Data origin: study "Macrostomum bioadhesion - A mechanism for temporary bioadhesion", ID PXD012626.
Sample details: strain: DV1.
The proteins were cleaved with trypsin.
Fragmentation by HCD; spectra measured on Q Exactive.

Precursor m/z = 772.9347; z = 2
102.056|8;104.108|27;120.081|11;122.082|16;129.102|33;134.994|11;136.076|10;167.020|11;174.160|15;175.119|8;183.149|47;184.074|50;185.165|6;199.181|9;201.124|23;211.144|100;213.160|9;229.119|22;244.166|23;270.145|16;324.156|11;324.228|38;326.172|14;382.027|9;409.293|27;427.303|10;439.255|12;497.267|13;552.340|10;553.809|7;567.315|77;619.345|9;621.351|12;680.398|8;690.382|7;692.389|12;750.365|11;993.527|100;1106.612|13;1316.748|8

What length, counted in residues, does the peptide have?
It has 14 residues.

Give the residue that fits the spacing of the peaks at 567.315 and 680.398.
The spacing comes out at 113.083. That corresponds to leucine or isoleucine (L/I), residue mass 113.084.

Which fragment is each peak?
E immonium = 102.056, y1-H2O = 129.102, a2 = 201.124, b2 = 229.119, y2 = 244.166, int PPE = 324.156, int PLL = 324.228, b3 = 326.172, b4 = 439.255, y9++ = 497.267, b5 = 552.340, y10++ = 553.809, y5 = 567.315, y6 = 680.398, y9 = 993.527, y10 = 1106.612, y12 = 1316.748

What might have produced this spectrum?
VEPLLPSELPPEPK
Match confidence: 99%

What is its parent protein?
non-specific serine/threonine protein kinase (BOX15_Mlig034205g3, A0A267EX76), residues 679 to 692 (other genes whose proteins hold it: 1).

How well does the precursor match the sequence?
Calculated m/z 772.9322 implies an error of +3.3 ppm.